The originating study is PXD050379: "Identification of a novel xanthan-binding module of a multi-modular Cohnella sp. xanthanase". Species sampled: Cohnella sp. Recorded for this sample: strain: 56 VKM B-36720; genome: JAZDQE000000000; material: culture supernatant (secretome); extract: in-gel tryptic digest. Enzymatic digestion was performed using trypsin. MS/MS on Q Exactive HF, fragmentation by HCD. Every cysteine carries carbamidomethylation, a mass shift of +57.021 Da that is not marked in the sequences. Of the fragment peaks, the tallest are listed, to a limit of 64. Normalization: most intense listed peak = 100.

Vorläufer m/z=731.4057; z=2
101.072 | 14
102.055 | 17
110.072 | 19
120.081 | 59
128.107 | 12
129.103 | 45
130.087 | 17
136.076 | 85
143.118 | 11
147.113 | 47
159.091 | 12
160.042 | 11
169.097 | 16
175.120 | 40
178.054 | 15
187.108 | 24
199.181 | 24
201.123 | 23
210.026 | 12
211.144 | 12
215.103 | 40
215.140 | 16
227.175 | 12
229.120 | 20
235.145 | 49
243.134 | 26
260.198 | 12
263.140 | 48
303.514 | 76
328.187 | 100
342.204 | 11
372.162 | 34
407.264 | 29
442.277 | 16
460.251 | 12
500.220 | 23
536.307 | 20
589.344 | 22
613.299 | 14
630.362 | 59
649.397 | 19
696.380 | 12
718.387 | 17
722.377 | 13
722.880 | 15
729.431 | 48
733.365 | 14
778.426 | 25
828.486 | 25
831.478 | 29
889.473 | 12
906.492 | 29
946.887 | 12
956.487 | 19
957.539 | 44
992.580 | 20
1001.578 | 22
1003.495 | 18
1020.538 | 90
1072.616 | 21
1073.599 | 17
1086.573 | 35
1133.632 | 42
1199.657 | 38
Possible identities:
1. YVLEEVVGIAVDR	0.99
Formula: C66H108N16O21
Precursor mass error: +6.4 ppm
Backbone bonds with an ion: 10 of 12
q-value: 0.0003
Ion assignments:
ion	m/z
imm E	102.055
imm Y	136.076
y1	175.120
a2	235.145
b2	263.140
int. VLE	342.204
y4	460.251
y6	630.362
precursor-NH3++	722.880
y7	729.431
b6	733.365
y8	828.486
b8	889.473
y9	957.539
b10	1073.599
y10	1086.573
y11	1199.657
Another precursor seems to contribute: VDLLNQEIEFLK (2+), giving y1 147.113, b2 215.103, y2 260.198, b3 328.187, y3 407.264, y4 536.307, y5 649.397, y7 906.492, y8 1020.538